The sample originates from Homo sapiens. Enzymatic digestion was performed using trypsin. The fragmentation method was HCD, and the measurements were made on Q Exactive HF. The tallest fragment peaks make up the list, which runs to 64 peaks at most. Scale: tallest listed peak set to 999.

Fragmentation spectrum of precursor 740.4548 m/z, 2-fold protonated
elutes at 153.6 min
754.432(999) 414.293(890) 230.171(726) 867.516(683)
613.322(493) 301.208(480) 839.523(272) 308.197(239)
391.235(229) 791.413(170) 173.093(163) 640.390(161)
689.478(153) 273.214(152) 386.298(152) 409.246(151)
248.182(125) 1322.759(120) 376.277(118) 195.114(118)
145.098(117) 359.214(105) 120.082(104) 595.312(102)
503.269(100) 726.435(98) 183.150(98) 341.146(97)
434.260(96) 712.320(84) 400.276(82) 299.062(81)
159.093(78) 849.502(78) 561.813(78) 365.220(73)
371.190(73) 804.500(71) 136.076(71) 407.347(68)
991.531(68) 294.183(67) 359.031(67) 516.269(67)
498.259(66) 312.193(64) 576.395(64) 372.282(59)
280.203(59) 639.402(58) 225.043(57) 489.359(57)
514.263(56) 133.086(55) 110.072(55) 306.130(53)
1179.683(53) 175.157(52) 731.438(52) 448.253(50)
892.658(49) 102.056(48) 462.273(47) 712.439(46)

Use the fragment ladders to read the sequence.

For precursor m/z 740.4548 and charge 2+: neutral mass 1478.895 Da.

y series, C-terminal end first, starting from the mass of water plus a proton (19.018):
y1 376.277: +357.259 = K(+229.16)
y2 489.359: +113.082 = L/I
y3 576.395: +87.036 = S
y4 689.478: +113.083 = L/I
y5 804.500: +115.022 = D
y(n) 1179.683: +375.183 = an open gap
From the final y ion to the full peptide (MH+): 300.22 = A with the terminal +229.16

b ions in order from the N-terminus, measured from a proton (1.007):
b1 301.208: +300.201 = A with the terminal +229.16
b2 400.276: +99.068 = V
b(n) 791.413: +391.137 = an open gap
b(n) 991.531: +200.118 = maybe L/I + S, or T + V; order not shown
Delta mass, final b ion to full peptide (MH+ minus water): 470.36 = maybe K(+229.16) + L/I; order not shown

From b 400.276, y 804.500 and the neutral mass: 276.13 = maybe L/I + Y; order not shown

Reading, N- to C-terminus: [TMT6plex]-AV[276.13]DLSLK[TMT6plex] (unresolved stretches are given as masses). Any L could be I.

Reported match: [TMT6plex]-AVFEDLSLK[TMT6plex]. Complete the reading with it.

276.13 = FE (calculated 276.111)
The peptide's calculated mass is 1478.875 Da.

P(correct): 90%
Assignments:
102.06: imm E
120.08: imm F
230.17: intact tag
273.21: a1
301.21: b1
372.28: a2
376.28: y1
400.28: b2
489.36: y2
576.40: y3
689.48: y4
731.44: parent-18^2
791.41: b5
804.50: y5
991.53: b7
1179.68: y8